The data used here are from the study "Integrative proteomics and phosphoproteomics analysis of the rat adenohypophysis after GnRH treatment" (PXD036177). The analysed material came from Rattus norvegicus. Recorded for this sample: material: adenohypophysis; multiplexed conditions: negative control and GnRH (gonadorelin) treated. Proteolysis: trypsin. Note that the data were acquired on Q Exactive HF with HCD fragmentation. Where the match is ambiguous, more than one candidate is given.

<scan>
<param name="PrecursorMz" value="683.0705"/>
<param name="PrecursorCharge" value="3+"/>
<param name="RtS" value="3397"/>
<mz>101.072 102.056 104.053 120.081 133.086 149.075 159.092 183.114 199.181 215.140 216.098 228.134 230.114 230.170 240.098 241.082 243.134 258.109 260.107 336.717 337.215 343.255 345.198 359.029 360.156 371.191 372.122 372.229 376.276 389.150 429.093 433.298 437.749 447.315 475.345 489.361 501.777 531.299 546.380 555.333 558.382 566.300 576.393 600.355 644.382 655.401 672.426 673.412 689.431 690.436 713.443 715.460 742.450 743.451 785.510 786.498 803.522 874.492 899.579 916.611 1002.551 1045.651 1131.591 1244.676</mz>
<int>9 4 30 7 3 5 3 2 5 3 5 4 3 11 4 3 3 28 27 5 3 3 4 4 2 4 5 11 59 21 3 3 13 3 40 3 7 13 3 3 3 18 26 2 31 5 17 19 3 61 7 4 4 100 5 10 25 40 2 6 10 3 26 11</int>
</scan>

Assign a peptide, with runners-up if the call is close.
(tmt)-SVDLVMQELINTVK(tmt)
Est. probability: 0.99
Not ruled out: n/a

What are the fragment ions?
743.451 -> b(5), 690.436 -> y(4), 376.276 -> y(1), 874.492 -> b(6), 475.345 -> y(2), 644.382 -> b(4), 104.053 -> imm M, 258.109 -> QE internal, 260.107 -> MQ internal, 1131.591 -> b(8), 576.393 -> y(3), 803.522 -> y(5), 389.150 -> MQE internal, 673.412 -> y(4)-17, 672.426 -> y(4)-18, 531.299 -> b(3), 230.170 -> intact tag, 1244.676 -> b(9), 1002.551 -> b(7), 786.498 -> y(5)-17, 101.072 -> imm Q, 916.611 -> y(6), 216.098 -> NT internal, 336.717 -> y(4)-18^2+, 785.510 -> y(5)-18, 102.056 -> imm E, 715.460 -> a(5), 371.191 -> QEL internal, 228.134 -> IN internal, 240.098 -> QE-18 internal, 558.382 -> y(3)-18, 230.114 -> QE-28 internal, 1045.651 -> y(7), 243.134 -> EL internal, 215.140 -> EL-28 internal, 899.579 -> y(6)-17

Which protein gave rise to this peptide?
Dynamin-3 (Dnm3, Q08877), residues 427 to 440.